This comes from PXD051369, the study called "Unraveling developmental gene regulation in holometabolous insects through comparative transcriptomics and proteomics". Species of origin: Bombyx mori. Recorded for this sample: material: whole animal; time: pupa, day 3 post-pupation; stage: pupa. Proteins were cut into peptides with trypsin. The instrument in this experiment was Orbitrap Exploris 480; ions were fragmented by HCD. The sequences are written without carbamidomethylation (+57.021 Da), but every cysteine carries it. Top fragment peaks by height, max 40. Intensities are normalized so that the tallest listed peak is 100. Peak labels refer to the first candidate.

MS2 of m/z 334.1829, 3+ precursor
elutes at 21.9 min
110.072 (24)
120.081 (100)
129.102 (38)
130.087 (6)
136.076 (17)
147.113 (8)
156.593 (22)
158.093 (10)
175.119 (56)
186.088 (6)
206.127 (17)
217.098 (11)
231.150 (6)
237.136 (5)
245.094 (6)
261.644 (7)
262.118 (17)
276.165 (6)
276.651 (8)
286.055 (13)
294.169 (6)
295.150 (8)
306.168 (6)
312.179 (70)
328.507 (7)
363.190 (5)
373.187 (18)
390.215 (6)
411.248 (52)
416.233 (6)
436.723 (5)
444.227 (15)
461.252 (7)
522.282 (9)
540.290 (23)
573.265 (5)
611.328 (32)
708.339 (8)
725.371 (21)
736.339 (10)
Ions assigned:
- 175.119: y1
- 312.179: y2
- 156.593: y2(2+)
- 411.248: y3
- 206.127: y3(2+)
- 540.290: y4
- 611.328: y5
- 306.168: y5(2+)
- 725.371: y6
- 363.190: y6(2+)
- 436.723: y7(2+)
- 390.215: b3
- 461.252: b4
- 158.093: y1-NH3
- 294.169: y2-H2O
- 295.150: y2-NH3
- 522.282: y4-H2O
- 261.644: y4-H2O(2+)
- 708.339: y6-NH3
- 373.187: b3-NH3
- 444.227: b4-NH3
- 573.265: b5-NH3
- 328.507: p-NH3(3+)
- 186.088: int NA
- 237.136: int VH
- 262.118: int FN
- 110.072: Imm-H
- 120.081: Imm-F
Interpretation: KFNAEVHR
Chance of being right: 0.99
Other contenders: none in contention
Modifications: none | Chemical formula: C44H69N15O12 | Error: +1.9 ppm | Share of listed intensity explained: 81% | Bonds covered: 7 of 7 | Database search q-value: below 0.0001 | From protein: Large ribosomal subunit protein uL18 (RpL5, O76190) | Protein positions: 189-196 | Precursor neutral mass: 999.527 Da | Stretches of unproven order: none